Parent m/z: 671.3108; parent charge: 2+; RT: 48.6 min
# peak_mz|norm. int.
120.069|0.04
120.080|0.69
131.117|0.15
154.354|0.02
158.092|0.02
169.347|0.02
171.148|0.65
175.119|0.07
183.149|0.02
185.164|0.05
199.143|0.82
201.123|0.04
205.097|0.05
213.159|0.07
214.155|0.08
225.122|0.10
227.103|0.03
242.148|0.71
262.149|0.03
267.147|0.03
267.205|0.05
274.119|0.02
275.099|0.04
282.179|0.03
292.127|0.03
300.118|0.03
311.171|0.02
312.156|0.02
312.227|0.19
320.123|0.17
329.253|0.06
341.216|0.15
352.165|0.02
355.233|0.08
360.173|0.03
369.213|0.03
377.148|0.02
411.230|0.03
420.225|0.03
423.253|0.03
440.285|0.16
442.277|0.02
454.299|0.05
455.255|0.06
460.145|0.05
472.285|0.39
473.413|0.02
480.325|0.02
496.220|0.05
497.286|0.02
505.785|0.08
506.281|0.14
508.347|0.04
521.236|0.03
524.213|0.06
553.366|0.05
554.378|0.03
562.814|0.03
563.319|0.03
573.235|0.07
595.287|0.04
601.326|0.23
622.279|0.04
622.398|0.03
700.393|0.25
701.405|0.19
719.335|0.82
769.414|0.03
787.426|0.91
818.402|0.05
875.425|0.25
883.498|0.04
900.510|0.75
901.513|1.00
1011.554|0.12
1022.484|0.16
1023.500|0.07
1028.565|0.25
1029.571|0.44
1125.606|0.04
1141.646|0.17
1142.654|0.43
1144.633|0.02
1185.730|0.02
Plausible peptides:
* DGFFGVPSDC[Carbamidomethyl]LK (0.99)
Modifications: carbamidomethylation on C10
Formula: C60H88N14O19S
Matched intensity: 19%
Bond coverage: 6 of 11
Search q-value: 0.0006
What each peak is: 120.080: imm. F, 292.127: a3+, 320.123: b3+, 360.173: y6++, 420.225: y3+, 496.220: a5+, 524.213: b5+, 622.279: y5+, 719.335: y6+, 818.402: y7+, 875.425: y8+, 1022.484: y9+

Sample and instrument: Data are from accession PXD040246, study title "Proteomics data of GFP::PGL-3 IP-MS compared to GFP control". organism=Caenorhabditis elegans. Experimental condition: material: embryos; treatment: heat stress (26 °C); extract: GFP-Trap immunoprecipitation. Peptides were produced with trypsin as the protease. Mass spectrometer Orbitrap Exploris 480, fragmentation HCD.